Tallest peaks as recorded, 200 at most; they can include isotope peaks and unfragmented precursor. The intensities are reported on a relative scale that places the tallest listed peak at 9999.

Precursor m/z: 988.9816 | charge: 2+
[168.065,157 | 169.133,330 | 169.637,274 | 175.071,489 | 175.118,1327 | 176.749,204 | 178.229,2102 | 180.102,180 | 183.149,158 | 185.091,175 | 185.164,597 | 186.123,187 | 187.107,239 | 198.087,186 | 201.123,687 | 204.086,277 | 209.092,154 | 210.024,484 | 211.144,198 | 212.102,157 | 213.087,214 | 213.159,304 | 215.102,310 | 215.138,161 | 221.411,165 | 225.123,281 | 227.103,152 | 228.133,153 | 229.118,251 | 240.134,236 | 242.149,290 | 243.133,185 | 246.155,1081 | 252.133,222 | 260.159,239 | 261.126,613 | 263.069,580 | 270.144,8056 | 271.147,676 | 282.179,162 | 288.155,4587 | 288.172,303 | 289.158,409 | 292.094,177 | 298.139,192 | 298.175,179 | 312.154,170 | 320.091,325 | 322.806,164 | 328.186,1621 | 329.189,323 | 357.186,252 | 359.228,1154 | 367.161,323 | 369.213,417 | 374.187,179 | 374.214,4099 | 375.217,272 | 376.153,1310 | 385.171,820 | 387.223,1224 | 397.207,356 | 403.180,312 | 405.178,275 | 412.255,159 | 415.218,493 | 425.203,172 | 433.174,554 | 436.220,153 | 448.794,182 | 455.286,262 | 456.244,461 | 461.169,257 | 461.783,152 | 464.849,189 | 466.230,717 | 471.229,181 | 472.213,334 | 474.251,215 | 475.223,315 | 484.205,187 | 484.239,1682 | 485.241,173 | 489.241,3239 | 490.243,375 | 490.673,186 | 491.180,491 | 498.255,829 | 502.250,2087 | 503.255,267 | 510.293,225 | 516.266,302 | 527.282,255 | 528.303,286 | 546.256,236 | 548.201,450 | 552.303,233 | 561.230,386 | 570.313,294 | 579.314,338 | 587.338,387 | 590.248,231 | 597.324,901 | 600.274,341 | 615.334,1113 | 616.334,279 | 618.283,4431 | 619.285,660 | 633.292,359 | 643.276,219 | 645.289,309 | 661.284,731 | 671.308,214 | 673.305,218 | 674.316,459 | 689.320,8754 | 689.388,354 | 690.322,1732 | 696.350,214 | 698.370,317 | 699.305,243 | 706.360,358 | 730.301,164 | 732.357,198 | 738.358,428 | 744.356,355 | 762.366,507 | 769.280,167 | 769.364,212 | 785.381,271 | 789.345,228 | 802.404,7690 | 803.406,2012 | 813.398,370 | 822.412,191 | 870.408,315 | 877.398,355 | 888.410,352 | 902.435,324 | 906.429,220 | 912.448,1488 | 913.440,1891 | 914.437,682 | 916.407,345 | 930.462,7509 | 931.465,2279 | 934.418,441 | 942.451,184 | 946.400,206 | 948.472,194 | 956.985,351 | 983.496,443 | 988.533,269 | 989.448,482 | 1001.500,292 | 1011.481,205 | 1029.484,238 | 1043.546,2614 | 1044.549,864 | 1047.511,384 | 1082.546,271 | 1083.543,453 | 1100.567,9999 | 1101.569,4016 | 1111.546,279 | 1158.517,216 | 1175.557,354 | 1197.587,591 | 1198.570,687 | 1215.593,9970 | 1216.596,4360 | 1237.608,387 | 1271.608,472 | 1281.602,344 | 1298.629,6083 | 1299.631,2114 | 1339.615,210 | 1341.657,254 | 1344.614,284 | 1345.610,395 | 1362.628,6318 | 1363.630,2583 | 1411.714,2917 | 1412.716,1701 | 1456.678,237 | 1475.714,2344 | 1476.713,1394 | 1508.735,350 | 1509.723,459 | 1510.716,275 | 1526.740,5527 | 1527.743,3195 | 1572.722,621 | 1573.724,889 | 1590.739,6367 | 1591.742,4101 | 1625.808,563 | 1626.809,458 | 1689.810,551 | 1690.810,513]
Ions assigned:
175.118	y1
246.155	y2
374.214	y3
489.241	y4
618.283	y5
689.320	y6
802.404	y7
930.462	y8
1043.546	y9
1100.567	y10
1215.593	y11
1362.628	y12
1475.714	y13
738.358	y13^2+
1590.739	y14
1689.810	y15
175.071	b2
288.155	b3
387.223	b4
502.250	b5
615.334	b6
762.366	b7
877.398	b8
934.418	b9
1175.557	b11
357.186	y3-17
471.229	y4-18
472.213	y4-17
600.274	y5-18
671.308	y6-18
785.381	y7-17
912.448	y8-18
913.440	y8-17
1083.543	y10-17
1197.587	y11-18
1198.570	y11-17
1298.629	y12-64
1344.614	y12-18
1345.610	y12-17
673.305	y12-17^2+
1411.714	y13-64
706.360	y13-64^2+
1526.740	y14-64
1572.722	y14-18
1573.724	y14-17
1625.808	y15-64
270.144	b3-18
369.213	b4-18
484.239	b5-18
597.324	b6-18
698.370	b7-64
744.356	b7-18
813.398	b8-64
916.407	b9-18
983.496	b10-64
1029.484	b10-18
1271.608	b12-17
1341.657	b13-18
260.159	a3
359.228	a4
587.338	a6
956.985	precursor-64^2+
185.164	internal LV-28
187.107	internal VD-28
201.123	internal SL
213.159	internal LV
215.102	internal VD
229.118	internal DL
242.149	internal LQ
261.126	internal LM[+15.9949]
263.069	internal M[+15.9949]D
320.091	internal M[+15.9949]DG
328.186	internal LVD
376.153	internal DLM[+15.9949]
412.255	internal GLQL
415.218	internal SLVD
433.174	internal LM[+15.9949]DG
475.223	internal VDLM[+15.9949]
491.180	internal DLM[+15.9949]D
271.147	b3-18 M+1
289.158	b3 M+1
329.189	internal LVD M+1
375.217	y3 M+1
485.241	b5-18 M+1
490.243	y4 M+1
503.255	b5 M+1
616.334	b6 M+1
619.285	y5 M+1
690.322	y6 M+1
803.406	y7 M+1
914.437	y8-17 M+1
931.465	y8 M+1
1044.549	y9 M+1
1101.569	y10 M+1
1216.596	y11 M+1
1299.631	y12-64 M+1
1363.630	y12 M+1
1412.716	y13-64 M+1
1476.713	y13 M+1
1527.743	y14-64 M+1
1591.742	y14 M+1
1626.809	y15-64 M+1
1690.810	y15 M+1
Best candidate: SSLVDLM[+15.9949]DGLQLAEDQAR [near certain, 99%]
PTMs: oxidation on M7 | Molecular formula: C81H137N23O32S | Calculated mass: 1975.9521 Da | Precursor mass error: -1.7 ppm | Share of listed intensity explained: 86% | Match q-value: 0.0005 | From protein: Cartilage matrix protein (A0A8W8N6E5) | Location: 170-187 | Observed mass: 1975.949 Da | Residues whose order the peaks leave open: none

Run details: The biological source of the sample is Magallana hongkongensis. Sample conditions: material: larval shell; time: larva. The digesting enzyme was trypsin. These are HCD spectra acquired on Orbitrap Fusion Lumos.